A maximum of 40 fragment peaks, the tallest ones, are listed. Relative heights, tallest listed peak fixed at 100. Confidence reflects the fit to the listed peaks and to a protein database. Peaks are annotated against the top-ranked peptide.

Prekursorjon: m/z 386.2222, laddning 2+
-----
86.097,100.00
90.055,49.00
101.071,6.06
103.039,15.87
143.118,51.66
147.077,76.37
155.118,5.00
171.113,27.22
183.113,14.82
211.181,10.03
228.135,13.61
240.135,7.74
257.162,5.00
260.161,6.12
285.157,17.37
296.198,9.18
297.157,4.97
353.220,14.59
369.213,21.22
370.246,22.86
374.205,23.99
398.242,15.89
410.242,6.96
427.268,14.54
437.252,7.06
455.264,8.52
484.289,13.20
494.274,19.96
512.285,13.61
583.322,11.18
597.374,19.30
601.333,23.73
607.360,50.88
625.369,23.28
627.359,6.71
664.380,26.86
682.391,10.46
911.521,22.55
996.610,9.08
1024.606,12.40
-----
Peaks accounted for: 90.055 = y1 | 147.077 = y2 | 260.161 = y3 | 374.205 = y5 | 601.333 = y8 | 171.113 = b2 | 228.135 = b3 | 285.157 = b4 | 398.242 = b5 | 455.264 = b6 | 512.285 = b7 | 625.369 = b8 | 682.391 = b9 | 437.252 = b6-H2O | 494.274 = b7-H2O | 607.360 = b8-H2O | 664.380 = b9-H2O | 143.118 = a2 | 257.162 = a4 | 370.246 = a5 | 427.268 = a6 | 484.289 = a7 | 597.374 = a8 | 86.097 = L/I immonium
Assignment: GLGGLGGLGA (0.95)
Molecular formula: C33H58N10O11; Theoretical neutral mass: 770.4287 Da; Precursor mass error: +1.5 ppm; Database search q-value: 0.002; Protein: Proteasomal ubiquitin receptor ADRM1 (ADRM1, Q16186); Location: 176-185; Residues the ladder does not order: G1-L2

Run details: The sample was obtained from Homo sapiens. The sample: run type: fraction series; strain: SK-N-MC expressing HLA-A*02:01; material: cells; health: Ewing sarcoma; treatment: untreated; extract: HLA class I peptides (bb7.2 immunoprecipitation); fraction: 10. No enzymatic digestion preceded the measurement of these peptides. Data were collected on Orbitrap Fusion.